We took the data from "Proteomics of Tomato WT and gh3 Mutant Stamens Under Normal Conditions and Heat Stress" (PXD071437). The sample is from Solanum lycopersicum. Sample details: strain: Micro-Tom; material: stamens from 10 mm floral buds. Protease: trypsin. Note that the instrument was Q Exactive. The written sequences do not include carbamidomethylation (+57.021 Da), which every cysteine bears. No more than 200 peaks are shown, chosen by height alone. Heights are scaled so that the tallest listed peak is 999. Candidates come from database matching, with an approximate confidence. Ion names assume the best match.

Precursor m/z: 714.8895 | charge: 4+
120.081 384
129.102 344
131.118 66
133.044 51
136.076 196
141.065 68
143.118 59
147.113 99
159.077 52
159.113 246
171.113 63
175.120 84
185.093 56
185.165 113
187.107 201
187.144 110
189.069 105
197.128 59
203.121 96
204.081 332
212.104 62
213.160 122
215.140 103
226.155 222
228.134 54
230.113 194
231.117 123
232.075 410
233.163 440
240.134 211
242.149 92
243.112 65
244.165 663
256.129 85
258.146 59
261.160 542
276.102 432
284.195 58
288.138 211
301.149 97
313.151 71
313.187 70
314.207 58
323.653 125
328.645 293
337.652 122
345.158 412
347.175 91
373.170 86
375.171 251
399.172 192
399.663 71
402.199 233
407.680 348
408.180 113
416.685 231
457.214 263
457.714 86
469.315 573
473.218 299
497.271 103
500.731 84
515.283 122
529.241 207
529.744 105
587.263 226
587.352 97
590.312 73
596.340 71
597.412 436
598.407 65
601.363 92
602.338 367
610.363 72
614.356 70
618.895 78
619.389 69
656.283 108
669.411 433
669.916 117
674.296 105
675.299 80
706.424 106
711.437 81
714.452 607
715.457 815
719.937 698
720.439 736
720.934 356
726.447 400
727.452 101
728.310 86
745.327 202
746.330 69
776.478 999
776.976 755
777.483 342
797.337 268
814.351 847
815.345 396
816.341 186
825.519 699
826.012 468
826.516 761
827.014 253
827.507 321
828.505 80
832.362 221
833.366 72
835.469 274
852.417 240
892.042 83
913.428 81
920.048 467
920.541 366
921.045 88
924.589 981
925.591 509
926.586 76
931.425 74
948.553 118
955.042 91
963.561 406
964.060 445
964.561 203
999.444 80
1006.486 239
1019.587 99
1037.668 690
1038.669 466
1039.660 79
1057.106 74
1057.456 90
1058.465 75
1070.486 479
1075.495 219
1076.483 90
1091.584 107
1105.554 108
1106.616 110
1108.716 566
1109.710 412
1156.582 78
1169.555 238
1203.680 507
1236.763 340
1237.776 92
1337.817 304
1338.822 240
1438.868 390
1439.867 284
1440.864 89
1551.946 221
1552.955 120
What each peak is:
m/z 147.113: y1
m/z 244.165: y2
m/z 469.315: y4
m/z 597.412: y5
m/z 726.447: y6
m/z 825.519: y7
m/z 924.589: y8
m/z 1037.668: y9
m/z 1108.716: y10
m/z 1236.763: y11
m/z 618.895: y11++
m/z 1337.817: y12
m/z 669.411: y12++
m/z 1438.868: y13
m/z 719.937: y13++
m/z 1551.946: y14
m/z 776.478: y14++
m/z 920.048: y17++
m/z 963.561: y18++
m/z 232.075: b2
m/z 345.158: b3
m/z 473.218: b4
m/z 587.263: b5
m/z 674.296: b6
m/z 745.327: b7
m/z 832.362: b8
m/z 931.425: b9
m/z 1075.495: b11
m/z 129.102: y1-H2O
m/z 226.155: y2-H2O
m/z 955.042: y18-NH3++
m/z 656.283: b6-H2O
m/z 728.310: b7-NH3
m/z 814.351: b8-H2O
m/z 913.428: b9-H2O
m/z 133.044: a1
m/z 204.081: a2
m/z 141.065: internal SA-H2O
m/z 159.077: internal SA
m/z 159.113: internal SV-CO
m/z 185.165: internal VL-CO
m/z 187.107: internal SV
m/z 187.144: internal LT-CO
m/z 189.069: internal GM
m/z 197.128: internal LT-H2O
m/z 203.121: internal MV-CO
m/z 212.104: internal TQ-H2O
m/z 213.160: internal VL
m/z 215.140: internal LT
m/z 230.113: internal TQ
m/z 231.117: internal MV
m/z 240.134: internal EK-H2O
m/z 242.149: internal LQ
m/z 243.112: internal QN
m/z 258.146: internal EK
m/z 276.102: internal SGM
m/z 284.195: internal AIV
m/z 288.138: internal GMV
m/z 301.149: internal TQA
m/z 313.187: internal ALQ
m/z 314.207: internal VLT
m/z 375.171: internal VSGM
m/z 402.199: internal TTQA
m/z 669.916: y12++ isotope
m/z 675.299: b6 isotope
m/z 720.439: y13++ isotope
m/z 727.452: y6 isotope
m/z 746.330: b7 isotope
m/z 776.976: y14++ isotope
m/z 777.483: y14++ 2nd isotope
m/z 833.366: b8 isotope
m/z 925.591: y8 isotope
m/z 964.060: y18++ isotope
m/z 964.561: y18++ 2nd isotope
m/z 1038.669: y9 isotope
m/z 1237.776: y11 isotope
m/z 1338.822: y12 isotope
m/z 1439.867: y13 isotope
m/z 1440.864: y13 2nd isotope
m/z 1552.955: y14 isotope
Best match: CALQNSASVSGMVLTTQAIVVEKPKPK (very strong, 99%)
Modified residues: only the fixed ones | Formula: C123H214N34O39S2 | Calculated monoisotopic mass: 2855.5249 Da | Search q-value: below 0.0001 | Source protein: RuBisCO large subunit-binding protein subunit alpha, chloroplastic (LOC101266598, A0A3Q7J0I3) | Residues: 550-576 | Species: Solanum lycopersicum